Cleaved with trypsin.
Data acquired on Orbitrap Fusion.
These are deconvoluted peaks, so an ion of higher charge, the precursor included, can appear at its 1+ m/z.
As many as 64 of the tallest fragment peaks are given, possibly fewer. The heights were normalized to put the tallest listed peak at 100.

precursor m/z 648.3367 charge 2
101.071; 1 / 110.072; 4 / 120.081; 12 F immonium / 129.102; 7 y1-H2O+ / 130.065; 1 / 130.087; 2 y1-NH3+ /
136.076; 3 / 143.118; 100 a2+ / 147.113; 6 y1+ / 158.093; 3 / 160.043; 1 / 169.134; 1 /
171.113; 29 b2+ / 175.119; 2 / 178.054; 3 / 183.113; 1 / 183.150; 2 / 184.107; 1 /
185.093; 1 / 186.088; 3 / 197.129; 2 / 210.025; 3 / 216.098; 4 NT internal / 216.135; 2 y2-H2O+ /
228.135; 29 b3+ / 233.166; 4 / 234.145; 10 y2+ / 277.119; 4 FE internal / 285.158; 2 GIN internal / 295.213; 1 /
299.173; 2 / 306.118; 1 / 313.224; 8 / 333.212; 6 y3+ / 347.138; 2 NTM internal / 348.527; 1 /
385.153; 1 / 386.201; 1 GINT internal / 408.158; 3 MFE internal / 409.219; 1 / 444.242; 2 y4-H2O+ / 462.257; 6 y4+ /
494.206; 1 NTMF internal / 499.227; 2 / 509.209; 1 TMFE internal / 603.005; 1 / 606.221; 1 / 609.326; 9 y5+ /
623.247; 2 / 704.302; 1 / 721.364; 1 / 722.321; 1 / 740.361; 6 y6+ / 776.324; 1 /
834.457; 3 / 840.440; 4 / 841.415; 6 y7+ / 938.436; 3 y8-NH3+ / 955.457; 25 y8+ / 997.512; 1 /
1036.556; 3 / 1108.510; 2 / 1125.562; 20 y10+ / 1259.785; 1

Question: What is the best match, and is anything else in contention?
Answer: {"AVGINTMFEVSK": "99%"}

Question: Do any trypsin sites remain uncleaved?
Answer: The peptide contains none.

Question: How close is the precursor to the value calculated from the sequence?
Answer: Against the calculated m/z of 648.3368, the error is -0.2 ppm.

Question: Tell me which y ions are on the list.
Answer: y1, y2, y3, y4, y5, y6, y7, y8 and y10.

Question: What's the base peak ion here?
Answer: m/z 143.118, ion a2+, the first 2 residues (AV), charge 1+, minus CO.